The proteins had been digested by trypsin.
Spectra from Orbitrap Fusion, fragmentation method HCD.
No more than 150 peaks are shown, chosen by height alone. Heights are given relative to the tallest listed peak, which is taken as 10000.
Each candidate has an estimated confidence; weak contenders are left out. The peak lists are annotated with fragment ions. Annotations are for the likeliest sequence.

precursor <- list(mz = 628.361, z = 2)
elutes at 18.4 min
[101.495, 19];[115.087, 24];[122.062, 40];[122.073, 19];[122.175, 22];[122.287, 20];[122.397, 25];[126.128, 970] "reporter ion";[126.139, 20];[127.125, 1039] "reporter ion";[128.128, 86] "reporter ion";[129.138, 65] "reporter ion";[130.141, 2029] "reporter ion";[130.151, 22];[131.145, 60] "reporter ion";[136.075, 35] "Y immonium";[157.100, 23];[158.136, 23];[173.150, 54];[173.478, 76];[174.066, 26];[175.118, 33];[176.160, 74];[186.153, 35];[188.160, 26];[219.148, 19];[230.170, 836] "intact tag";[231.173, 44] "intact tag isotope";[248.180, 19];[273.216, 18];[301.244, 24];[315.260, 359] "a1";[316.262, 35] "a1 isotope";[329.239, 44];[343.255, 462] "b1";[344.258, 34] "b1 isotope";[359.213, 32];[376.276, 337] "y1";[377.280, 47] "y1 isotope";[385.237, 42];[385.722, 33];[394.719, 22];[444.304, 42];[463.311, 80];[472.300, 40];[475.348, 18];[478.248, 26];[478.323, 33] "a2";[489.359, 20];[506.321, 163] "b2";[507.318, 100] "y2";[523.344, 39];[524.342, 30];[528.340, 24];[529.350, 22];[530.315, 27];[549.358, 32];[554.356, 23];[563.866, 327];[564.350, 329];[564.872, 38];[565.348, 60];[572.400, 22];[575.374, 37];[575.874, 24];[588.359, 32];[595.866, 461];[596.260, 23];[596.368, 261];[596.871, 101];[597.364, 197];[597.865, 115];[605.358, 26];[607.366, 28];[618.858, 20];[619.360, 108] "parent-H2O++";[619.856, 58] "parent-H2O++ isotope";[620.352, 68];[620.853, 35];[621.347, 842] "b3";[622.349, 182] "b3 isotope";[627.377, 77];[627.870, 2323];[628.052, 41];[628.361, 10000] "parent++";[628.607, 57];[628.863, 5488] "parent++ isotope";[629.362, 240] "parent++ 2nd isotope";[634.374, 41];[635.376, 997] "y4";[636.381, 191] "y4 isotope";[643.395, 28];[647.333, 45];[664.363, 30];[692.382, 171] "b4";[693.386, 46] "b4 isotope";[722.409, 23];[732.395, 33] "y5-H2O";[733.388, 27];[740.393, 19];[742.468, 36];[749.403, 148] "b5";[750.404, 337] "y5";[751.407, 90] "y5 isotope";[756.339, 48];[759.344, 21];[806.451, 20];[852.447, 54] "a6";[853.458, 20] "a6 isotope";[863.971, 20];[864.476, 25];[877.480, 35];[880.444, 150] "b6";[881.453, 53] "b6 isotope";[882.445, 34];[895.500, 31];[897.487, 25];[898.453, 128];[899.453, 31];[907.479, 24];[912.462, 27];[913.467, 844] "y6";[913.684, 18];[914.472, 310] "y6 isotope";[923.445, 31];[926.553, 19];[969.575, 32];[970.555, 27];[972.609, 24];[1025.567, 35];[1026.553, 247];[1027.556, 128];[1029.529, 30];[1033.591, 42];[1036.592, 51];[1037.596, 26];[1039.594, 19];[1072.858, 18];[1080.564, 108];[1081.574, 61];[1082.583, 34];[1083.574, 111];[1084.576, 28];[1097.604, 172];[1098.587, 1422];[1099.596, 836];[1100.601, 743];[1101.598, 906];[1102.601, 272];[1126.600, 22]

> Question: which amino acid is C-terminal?
K, lysine.

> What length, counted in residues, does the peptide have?
Length: 7 residues.

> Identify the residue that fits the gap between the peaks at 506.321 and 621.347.
Between the peaks lies a gap of 115.026, matching aspartate (D), for which the residue mass is 115.027.

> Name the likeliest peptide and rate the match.
* (+229.16)-IYDAGMK(+229.16), 99%

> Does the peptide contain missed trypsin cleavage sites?
Missed sites: 0.

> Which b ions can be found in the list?
b1, b2, b3, b4, b5 and b6.